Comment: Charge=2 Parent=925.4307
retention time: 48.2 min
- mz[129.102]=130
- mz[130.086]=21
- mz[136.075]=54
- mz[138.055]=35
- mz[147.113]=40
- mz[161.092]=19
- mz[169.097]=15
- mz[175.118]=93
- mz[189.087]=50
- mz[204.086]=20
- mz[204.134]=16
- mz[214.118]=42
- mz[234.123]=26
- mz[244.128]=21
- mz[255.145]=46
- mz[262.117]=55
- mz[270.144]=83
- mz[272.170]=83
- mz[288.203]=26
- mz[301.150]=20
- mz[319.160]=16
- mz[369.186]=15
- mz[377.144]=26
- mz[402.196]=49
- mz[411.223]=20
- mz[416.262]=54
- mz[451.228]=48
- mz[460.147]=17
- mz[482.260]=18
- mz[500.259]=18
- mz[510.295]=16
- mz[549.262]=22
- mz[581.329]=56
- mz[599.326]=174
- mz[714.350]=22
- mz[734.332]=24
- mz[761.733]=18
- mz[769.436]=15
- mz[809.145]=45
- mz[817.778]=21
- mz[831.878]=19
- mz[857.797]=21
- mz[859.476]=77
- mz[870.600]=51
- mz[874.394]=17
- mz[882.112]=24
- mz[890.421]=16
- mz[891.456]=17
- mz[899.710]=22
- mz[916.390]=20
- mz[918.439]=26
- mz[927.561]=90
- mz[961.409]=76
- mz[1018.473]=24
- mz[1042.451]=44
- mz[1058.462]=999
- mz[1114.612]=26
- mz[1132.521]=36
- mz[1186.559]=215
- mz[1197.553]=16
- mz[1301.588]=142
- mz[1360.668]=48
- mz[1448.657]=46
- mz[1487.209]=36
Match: TSVNFDKPSC[Carbamidomethyl]DVNNPR (near certain)
Formula: C76H120N24O28S; Monoisotopic mass: 1848.8425 Da; Precursor error: +2.4 ppm; Explained intensity: 64%; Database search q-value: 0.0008
Fragment annotation:
- 161.092: a2
- 175.118: y1
- 189.087: b2
- 214.118: internal VN
- 234.123: internal NF-28
- 244.128: internal DK
- 255.145: y2-17
- 262.117: internal NF
- 270.144: b3-18
- 272.170: y2
- 301.150: internal SVN
- 369.186: y3-17
- 377.144: internal NFD
- 402.196: b4
- 460.147: internal PSC[Carbamidomethyl]D
- 500.259: y4
- 549.262: b5
- 599.326: y5
- 714.350: y6
- 874.394: y7
- 961.409: y8
- 1058.462: y9
- 1186.559: y10
- 1301.588: y11
- 1448.657: y12

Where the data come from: Sample species: Schistosoma mansoni. The sample: material: male posterior third (back end); time: adult, 45 days after mouse infection; sex: male. The proteins were cleaved with trypsin.